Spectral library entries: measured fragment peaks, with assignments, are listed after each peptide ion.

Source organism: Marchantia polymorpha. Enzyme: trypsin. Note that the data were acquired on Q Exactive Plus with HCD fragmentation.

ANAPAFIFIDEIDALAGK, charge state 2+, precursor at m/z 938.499
120.080 ... 18 = imm(F)
129.101 ... 7 = y1-H2O
130.085 ... 6 = y1-NH3
136.075 ... 8
141.101 ... 14 = internal AP-CO
147.111 ... 11 = y1
169.059 ... 6 = b2-NH3
169.095 ... 31 = internal AP
175.117 ... 5
186.086 ... 56 = b2
186.122 ... 9 = y2-H2O
204.132 ... 15 = y2
233.163 ... 7 = internal FI-CO
240.131 ... 10 = internal APA
257.123 ... 24 = b3
258.121 ... 8
261.157 ... 8 = internal FI
275.169 ... 21 = y3
283.137 ... 5 = internal NAP
311.132 ... 5
316.163 ... 51 = internal PAF
337.147 ... 11 = b4-NH3
354.173 ... 6 = b4
359.206 ... 6
387.200 ... 8 = internal APAF
388.249 ... 12 = y4
401.250 ... 19
408.184 ... 9 = b5-NH3
425.209 ... 6 = b5
429.247 ... 22 = internal PAFI
459.289 ... 13 = y5
484.211 ... 6
500.282 ... 7
527.255 ... 9
544.215 ... 6
548.316 ... 7
555.251 ... 17 = b6-NH3
572.275 ... 16 = b6
574.312 ... 11 = y6
576.317 ... 17 = internal PAFIF
668.335 ... 8 = b7-NH3
670.405 ... 8
685.364 ... 13 = b7
687.394 ... 9 = y7
689.391 ... 6
804.379 ... 10
810.430 ... 21 = y15^2
810.929 ... 23 = y15^2 M+1
816.440 ... 12 = y8
817.459 ... 5
845.949 ... 7 = y16^2
846.442 ... 9
917.448 ... 7
931.468 ... 40 = y9
932.457 ... 10
1044.548 ... 35 = y10
1133.576 ... 8
1191.616 ... 100 = y11
1304.697 ... 35 = y12
1374.732 ... 6
1451.772 ... 24 = y13
1522.779 ... 11
1619.856 ... 16 = y15
1620.822 ... 9
Est. probability: 0.99

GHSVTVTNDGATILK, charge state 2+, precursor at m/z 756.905
103.612 ... 2
110.071 ... 6 = imm(H)
122.071 ... 5
125.847 ... 3
129.102 ... 8 = y1-H2O
130.086 ... 5 = y1-NH3
136.076 ... 2
146.524 ... 2
147.113 ... 12 = y1
150.065 ... 3
167.092 ... 20 = a2
175.118 ... 3
178.061 ... 20
195.087 ... 100 = b2
234.099 ... 3
246.098 ... 2
260.196 ... 13 = y2
264.109 ... 26 = b3-H2O
282.088 ... 2
282.119 ... 38 = b3
328.137 ... 3
335.182 ... 3
345.166 ... 2
353.192 ... 3 = a4
363.177 ... 24 = b4-H2O
373.281 ... 4 = y3
381.188 ... 13 = b4
464.225 ... 9 = b5-H2O
474.328 ... 6 = y4
482.234 ... 9 = b5
544.242 ... 3
545.277 ... 5
545.356 ... 3 = y5
561.758 ... 3 = b12-H2O^2
563.294 ... 10 = b6-H2O
581.300 ... 6 = b6
602.386 ... 13 = y6
664.348 ... 2 = b7-H2O
682.346 ... 2 = b7
717.411 ... 2 = y7
728.385 ... 3 = y14^2
730.371 ... 5
739.385 ... 38
747.897 ... 18 = precursor-H2O^2
831.458 ... 9 = y8
855.415 ... 3
911.411 ... 3 = b9
932.503 ... 27 = y9
933.489 ... 4
968.429 ... 3 = b10
1031.570 ... 19 = y10
1035.471 ... 3
1039.470 ... 2 = b11
1087.469 ... 3
1122.524 ... 7 = b12-H2O
1132.616 ... 45 = y11
1140.516 ... 6 = b12
1231.433 ... 2
1231.686 ... 24 = y12
1235.590 ... 3 = b13-H2O
1253.598 ... 3 = b13
1300.688 ... 6 = y13-H2O
1318.718 ... 46 = y13
1366.685 ... 3 = b14
Est. probability: 0.99

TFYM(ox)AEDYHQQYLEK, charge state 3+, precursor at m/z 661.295
101.071 ... 8 = imm(Q)
102.055 ... 5 = imm(E)
110.071 ... 10 = imm(H)
120.081 ... 25 = imm(F)
129.102 ... 20 = y1-H2O
130.086 ... 9 = y1-NH3
136.075 ... 66 = imm(Y)
147.112 ... 14 = y1
157.097 ... 6
173.092 ... 5
173.128 ... 7
175.118 ... 15
185.091 ... 14
186.123 ... 5
187.143 ... 19
201.122 ... 6
215.138 ... 27 = internal LE-CO
219.112 ... 5
221.128 ... 100 = a2
230.080 ... 21
243.133 ... 7 = internal LE
247.108 ... 4
249.123 ... 19 = b2
249.159 ... 7
258.144 ... 8 = y2-H2O
276.154 ... 8 = y2
283.143 ... 5
311.105 ... 7 = internal YM(ox)
328.221 ... 7
348.154 ... 7
389.240 ... 6 = y3
487.756 ... 22
554.773 ... 12 = y8^2
557.247 ... 4 = internal YHQQ
569.286 ... 8
604.285 ... 6
604.816 ... 5
612.284 ... 4 = y9^2
637.328 ... 5
650.322 ... 7
652.339 ... 4
652.842 ... 6
676.798 ... 5 = y10^2
712.325 ... 20 = y11^2
751.375 ... 13
753.845 ... 9 = y12-CH4SO^2
785.842 ... 11 = y12^2
808.414 ... 7 = y6
831.412 ... 18
832.401 ... 6
835.371 ... 16 = y13-CH4SO^2
864.437 ... 7
867.376 ... 22 = y13^2
877.443 ... 8
930.464 ... 5
945.471 ... 8 = y7
965.488 ... 5
974.501 ... 32
994.476 ... 14
1079.553 ... 10
1107.543 ... 8
1108.534 ... 8 = y8
1137.566 ... 5
1423.621 ... 7
Est. probability: 0.99

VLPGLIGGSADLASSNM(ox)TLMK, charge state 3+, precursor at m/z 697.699
120.081 ... 12
129.102 ... 10 = y1-H2O
130.086 ... 11 = y1-NH3
147.112 ... 25 = y1
155.081 ... 18
175.119 ... 8
177.102 ... 13
185.128 ... 5
185.164 ... 72 = a2
201.124 ... 7
205.096 ... 23
213.159 ... 31 = b2
226.081 ... 8
240.170 ... 6
244.092 ... 21
259.143 ... 7
268.165 ... 42 = internal LPG
278.152 ... 23 = y2
304.165 ... 26
311.170 ... 7
353.254 ... 20
357.176 ... 11
367.233 ... 5 = b4
370.134 ... 6
381.249 ... 36 = internal LPGL
388.146 ... 21
391.236 ... 9 = y3
460.250 ... 6
464.215 ... 9 = y8^2
480.318 ... 17 = b5
492.286 ... 11 = y4
501.229 ... 14
564.311 ... 6
582.320 ... 6
593.400 ... 12 = b6
639.324 ... 9 = y5
750.374 ... 7
753.360 ... 23 = y6
768.387 ... 100
775.369 ... 8
776.384 ... 16
840.391 ... 33 = y7
863.430 ... 32 = y8-CH4SO
881.470 ... 29
890.386 ... 7
891.402 ... 10
907.963 ... 7 = y19-CH4SO^2
909.409 ... 6 = y8-H2O
927.424 ... 81 = y8
934.473 ... 16
937.525 ... 8
938.521 ... 17
939.964 ... 16 = y19^2
952.506 ... 13
953.495 ... 6
977.428 ... 22
978.432 ... 29
980.521 ... 12
998.461 ... 37 = y9
1037.585 ... 8
1090.516 ... 14
1091.520 ... 16
1111.542 ... 7 = y10
1498.671 ... 6 = y15
Est. probability: 0.99

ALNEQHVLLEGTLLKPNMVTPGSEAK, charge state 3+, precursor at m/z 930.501
103.389 ... 11
103.426 ... 14
103.463 ... 7
125.617 ... 5
129.102 ... 83 = y1-H2O
130.086 ... 4 = y1-NH3
147.112 ... 11 = y1
157.133 ... 11 = a2
185.128 ... 8 = b2
212.102 ... 4 = internal PN
218.149 ... 17 = y2
242.185 ... 17 = internal LK
244.092 ... 7 = internal NE
299.170 ... 7 = b3
343.140 ... 4 = internal PNM
371.154 ... 4 = internal PGSE
372.151 ... 4 = internal NEQ
428.213 ... 7 = b4
442.204 ... 4
556.270 ... 5 = b5
565.777 ... 13 = y11^2
570.294 ... 5
574.307 ... 5 = b10^2
588.297 ... 42 = y6
602.815 ... 4 = b11^2
629.824 ... 19 = y12^2
644.336 ... 19 = b12-H2O^2
653.342 ... 13 = b12^2
665.338 ... 4 = a6
671.347 ... 6
686.878 ... 4
689.343 ... 16 = y7
693.329 ... 13 = b6
700.875 ... 8 = b13-H2O^2
709.883 ... 4 = b13^2
745.742 ... 4
788.412 ... 7 = y8
792.396 ... 22 = b7
821.942 ... 9 = y16^2
869.123 ... 15 = y24^3
886.465 ... 6 = y17^2
905.480 ... 14 = b8
910.478 ... 5
919.454 ... 6 = y9
924.504 ... 7
924.826 ... 23 = precursor-NH3^3
943.007 ... 11 = y18^2
999.548 ... 23 = y19^2
1018.564 ... 13 = b9
1033.493 ... 5 = y10
1049.082 ... 15 = y20^2
1101.598 ... 6 = b20^2
1117.613 ... 19 = y21^2
1130.547 ... 100 = y11
1147.606 ... 13 = b10
1181.645 ... 4 = y22^2
1258.641 ... 14 = y12
1287.665 ... 10 = b12-H2O
1303.682 ... 4
1305.668 ... 8 = b12
1371.727 ... 5 = y13
1400.753 ... 10 = b13-H2O
1418.759 ... 10 = b13
1531.841 ... 22 = b14
Est. probability: 0.99

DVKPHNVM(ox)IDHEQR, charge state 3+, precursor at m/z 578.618
110.071 ... 7 = imm(H)
129.102 ... 100
166.061 ... 5
169.096 ... 4
175.118 ... 7 = y1
187.107 ... 25 = a2
207.124 ... 3
215.102 ... 4 = b2
226.154 ... 3
235.118 ... 18
240.133 ... 3
248.160 ... 3
258.145 ... 6
285.142 ... 4 = y4^2
303.176 ... 11 = y2
325.222 ... 4 = internal VKP
332.159 ... 4
342.657 ... 3 = y5^2
346.179 ... 9 = b6^2
349.161 ... 4 = internal PHN
355.067 ... 3
356.068 ... 4
369.199 ... 3
381.716 ... 3
395.712 ... 4 = b7^2
411.223 ... 4
432.216 ... 5 = y3
433.207 ... 4
443.221 ... 4
448.229 ... 3 = internal PHNV
449.727 ... 4
464.553 ... 9 = y11^3
469.229 ... 3 = b8^2
485.919 ... 6
491.240 ... 4
501.246 ... 4
507.253 ... 10 = y12^3
528.756 ... 4
540.272 ... 3 = y13^3
547.266 ... 3
551.609 ... 3
557.283 ... 6 = precursor-CH4SO^3
569.279 ... 27 = y4
572.943 ... 3 = precursor-NH3^3
615.801 ... 11 = y10-CH4SO^2
620.791 ... 3
647.802 ... 16 = y10^2
652.797 ... 5
653.289 ... 4
664.329 ... 21 = y11-CH4SO^2
684.304 ... 10 = y5
687.322 ... 5 = y11-H2O^2
696.327 ... 43 = y11^2
728.372 ... 3 = y12-CH4SO^2
760.372 ... 4 = y12^2
785.351 ... 19
797.389 ... 7 = y6
880.427 ... 8 = y7-CH4SO
898.437 ... 5
944.418 ... 5 = y7
979.486 ... 3 = y8-CH4SO
1043.485 ... 4 = y8
1093.539 ... 5 = y9-CH4SO
1157.541 ... 5 = y9
Est. probability: 0.99